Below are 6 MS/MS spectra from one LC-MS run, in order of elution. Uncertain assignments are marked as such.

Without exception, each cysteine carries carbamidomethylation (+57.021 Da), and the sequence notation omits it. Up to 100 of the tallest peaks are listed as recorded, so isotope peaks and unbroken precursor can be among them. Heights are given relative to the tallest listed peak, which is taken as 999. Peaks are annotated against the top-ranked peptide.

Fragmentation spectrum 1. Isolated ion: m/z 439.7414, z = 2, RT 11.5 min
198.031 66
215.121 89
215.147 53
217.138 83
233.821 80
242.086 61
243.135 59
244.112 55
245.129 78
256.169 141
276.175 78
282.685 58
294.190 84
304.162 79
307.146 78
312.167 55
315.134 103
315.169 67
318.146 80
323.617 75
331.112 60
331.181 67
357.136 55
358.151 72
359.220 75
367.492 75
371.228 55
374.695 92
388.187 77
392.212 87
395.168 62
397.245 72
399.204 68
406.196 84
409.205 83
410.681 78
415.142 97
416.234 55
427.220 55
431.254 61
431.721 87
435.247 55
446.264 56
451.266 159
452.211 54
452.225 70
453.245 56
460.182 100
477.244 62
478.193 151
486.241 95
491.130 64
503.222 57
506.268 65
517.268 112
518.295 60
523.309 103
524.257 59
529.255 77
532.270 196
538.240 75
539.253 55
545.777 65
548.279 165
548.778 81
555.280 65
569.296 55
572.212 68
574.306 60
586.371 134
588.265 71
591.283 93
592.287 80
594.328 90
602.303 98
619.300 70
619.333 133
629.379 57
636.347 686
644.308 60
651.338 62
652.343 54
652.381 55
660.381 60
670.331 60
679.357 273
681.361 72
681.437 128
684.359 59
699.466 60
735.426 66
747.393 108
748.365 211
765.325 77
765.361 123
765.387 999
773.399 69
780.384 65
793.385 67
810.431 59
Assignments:
| m/z | ion |
|---|---|
| 451.266 | y3 |
| 636.347 | y5 |
| 765.387 | y6 |
| 243.135 | b2 |
| 591.283 | b5 |
| 747.393 | y6-H2O |
| 748.365 | y6-NH3 |
| 478.193 | internal ENAY |
Matches:
1. IENAYIR: 30%

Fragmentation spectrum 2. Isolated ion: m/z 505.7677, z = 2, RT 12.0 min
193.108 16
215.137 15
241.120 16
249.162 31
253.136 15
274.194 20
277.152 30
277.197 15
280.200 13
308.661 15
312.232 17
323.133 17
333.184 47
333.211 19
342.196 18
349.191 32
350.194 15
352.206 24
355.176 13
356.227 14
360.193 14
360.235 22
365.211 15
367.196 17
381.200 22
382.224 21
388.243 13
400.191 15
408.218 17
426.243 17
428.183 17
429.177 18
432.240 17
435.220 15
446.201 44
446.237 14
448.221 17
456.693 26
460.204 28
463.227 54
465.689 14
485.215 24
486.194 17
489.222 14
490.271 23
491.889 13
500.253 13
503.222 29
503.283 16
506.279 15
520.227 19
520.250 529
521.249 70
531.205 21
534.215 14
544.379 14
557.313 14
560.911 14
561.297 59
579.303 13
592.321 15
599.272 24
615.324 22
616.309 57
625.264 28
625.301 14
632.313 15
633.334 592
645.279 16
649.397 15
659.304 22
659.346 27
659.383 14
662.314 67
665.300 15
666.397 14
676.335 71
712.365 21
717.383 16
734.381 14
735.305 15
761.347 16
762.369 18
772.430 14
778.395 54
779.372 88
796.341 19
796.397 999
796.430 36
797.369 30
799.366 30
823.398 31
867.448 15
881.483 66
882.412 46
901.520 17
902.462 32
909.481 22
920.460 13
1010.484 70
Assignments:
| m/z | ion |
|---|---|
| 463.227 | y4 |
| 520.250 | y5 |
| 633.334 | y6 |
| 796.397 | y7 |
| 909.481 | y8 |
| 215.137 | b2 |
| 446.201 | y4-NH3 |
| 503.222 | y5-NH3 |
| 615.324 | y6-H2O |
| 616.309 | y6-NH3 |
| 308.661 | y6-NH3 2+ |
| 778.395 | y7-H2O |
| 779.372 | y7-NH3 |
| 446.237 | y8-H2O 2+ |
| 360.193 | b3-H2O |
| 448.221 | internal YLGN |
| 521.249 | y5 M+1 |
Matches:
1. TLYLGNSSR: 95%
Monoisotopic mass: 1009.5193 Da
Mass error: +1.6 ppm
Order not shown by the fragments: N6-R9

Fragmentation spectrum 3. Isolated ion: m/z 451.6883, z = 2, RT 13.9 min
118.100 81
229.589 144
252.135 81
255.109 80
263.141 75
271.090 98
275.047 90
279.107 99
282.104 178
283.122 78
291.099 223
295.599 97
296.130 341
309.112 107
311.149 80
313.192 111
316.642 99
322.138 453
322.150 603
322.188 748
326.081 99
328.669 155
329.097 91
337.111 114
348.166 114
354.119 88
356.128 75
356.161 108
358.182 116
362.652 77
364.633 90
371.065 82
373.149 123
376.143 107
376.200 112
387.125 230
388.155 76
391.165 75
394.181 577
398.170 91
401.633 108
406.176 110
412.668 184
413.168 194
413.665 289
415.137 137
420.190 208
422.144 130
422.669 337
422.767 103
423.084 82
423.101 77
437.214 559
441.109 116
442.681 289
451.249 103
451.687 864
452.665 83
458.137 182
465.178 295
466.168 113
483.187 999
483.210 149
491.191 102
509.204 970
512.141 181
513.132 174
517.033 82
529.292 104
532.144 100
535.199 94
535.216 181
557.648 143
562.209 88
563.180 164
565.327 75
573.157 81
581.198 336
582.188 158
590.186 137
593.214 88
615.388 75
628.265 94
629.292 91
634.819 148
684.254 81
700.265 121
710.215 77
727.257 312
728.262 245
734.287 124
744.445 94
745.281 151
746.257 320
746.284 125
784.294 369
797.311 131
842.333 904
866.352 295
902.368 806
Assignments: no ion series assigned
Matches: no reliable match

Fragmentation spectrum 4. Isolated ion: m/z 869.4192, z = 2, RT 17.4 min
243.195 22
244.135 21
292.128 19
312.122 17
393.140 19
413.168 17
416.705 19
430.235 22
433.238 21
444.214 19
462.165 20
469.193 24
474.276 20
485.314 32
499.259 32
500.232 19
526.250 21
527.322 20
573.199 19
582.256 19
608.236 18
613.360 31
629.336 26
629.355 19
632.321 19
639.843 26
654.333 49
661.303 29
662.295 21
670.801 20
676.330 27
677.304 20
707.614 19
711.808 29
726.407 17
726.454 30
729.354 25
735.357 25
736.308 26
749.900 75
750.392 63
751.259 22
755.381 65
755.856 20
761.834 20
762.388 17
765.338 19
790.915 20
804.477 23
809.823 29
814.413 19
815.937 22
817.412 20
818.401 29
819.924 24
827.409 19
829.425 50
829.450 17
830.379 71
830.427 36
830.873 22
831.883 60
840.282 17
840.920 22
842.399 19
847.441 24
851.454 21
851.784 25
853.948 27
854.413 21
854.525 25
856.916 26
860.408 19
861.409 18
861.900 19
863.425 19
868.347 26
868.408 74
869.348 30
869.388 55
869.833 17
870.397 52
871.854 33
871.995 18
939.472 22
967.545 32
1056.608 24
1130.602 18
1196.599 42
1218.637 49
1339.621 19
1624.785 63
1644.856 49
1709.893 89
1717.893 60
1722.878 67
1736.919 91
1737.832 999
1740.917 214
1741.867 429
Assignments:
| m/z | ion |
|---|---|
| 485.314 | y5 |
| 804.477 | y7 |
| 967.545 | y8 |
| 1130.602 | y9 |
| 393.140 | b3 |
| 608.236 | b5 |
| 860.408 | precursor-H2O 2+ |
| 1737.832 | precursor |
Matches:
1. NDYQSYYYRPAIGK: 45%

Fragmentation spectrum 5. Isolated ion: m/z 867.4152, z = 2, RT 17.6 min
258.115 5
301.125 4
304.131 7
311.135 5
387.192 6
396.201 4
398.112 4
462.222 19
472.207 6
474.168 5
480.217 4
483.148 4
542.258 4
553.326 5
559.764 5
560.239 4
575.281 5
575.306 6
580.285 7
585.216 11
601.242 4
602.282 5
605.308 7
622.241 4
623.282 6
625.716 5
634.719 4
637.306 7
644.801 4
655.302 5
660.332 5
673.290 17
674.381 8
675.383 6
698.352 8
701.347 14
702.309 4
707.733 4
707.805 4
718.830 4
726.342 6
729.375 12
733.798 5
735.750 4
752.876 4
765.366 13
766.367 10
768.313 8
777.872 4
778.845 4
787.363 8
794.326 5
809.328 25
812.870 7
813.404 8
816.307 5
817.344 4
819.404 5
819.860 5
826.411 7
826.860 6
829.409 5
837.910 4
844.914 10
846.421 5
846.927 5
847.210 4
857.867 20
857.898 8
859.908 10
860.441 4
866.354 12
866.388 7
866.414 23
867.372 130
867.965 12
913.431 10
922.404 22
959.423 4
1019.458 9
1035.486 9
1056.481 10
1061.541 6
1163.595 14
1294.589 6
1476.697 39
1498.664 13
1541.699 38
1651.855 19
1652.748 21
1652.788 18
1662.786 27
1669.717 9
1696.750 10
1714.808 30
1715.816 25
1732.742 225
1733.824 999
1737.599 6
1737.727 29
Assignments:
| m/z | ion |
|---|---|
| 462.222 | y4 |
| 575.306 | y5 |
| 674.381 | y6 |
| 1061.541 | y9 |
| 1476.697 | y13 |
| 1662.786 | y14 |
| 673.290 | b6 |
| 701.347 | y12-H2O 2+ |
| 816.307 | b7-NH3 |
| 1733.824 | precursor |
| 675.383 | y6 M+1 |
Matches:
1. AWGKDDCNLVIEGEK: 90%
Monoisotopic mass: 1732.8090 Da
Mass error: +3.9 ppm
Order not shown by the fragments: G3-D6, C7-L9, E12-K15

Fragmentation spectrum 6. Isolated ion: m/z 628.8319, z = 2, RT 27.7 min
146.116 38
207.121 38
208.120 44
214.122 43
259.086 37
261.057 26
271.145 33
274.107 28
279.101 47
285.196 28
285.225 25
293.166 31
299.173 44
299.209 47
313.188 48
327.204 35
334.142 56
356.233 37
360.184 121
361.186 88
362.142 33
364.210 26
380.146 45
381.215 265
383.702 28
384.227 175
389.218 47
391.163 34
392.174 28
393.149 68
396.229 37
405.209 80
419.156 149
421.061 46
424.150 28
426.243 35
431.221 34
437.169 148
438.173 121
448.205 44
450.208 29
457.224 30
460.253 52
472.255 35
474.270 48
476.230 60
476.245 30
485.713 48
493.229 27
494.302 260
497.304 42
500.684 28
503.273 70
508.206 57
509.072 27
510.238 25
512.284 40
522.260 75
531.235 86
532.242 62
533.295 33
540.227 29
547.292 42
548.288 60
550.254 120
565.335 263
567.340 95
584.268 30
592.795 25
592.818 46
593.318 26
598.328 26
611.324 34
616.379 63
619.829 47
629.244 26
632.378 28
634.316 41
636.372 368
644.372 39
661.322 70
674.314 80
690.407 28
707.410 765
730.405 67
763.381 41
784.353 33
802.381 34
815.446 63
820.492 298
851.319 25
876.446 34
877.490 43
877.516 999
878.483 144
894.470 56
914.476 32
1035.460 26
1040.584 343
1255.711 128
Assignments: no ion series assigned
Matches: no confident match

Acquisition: The peptides come from proteins digested with trypsin. Analysis was carried out on timsTOF Pro.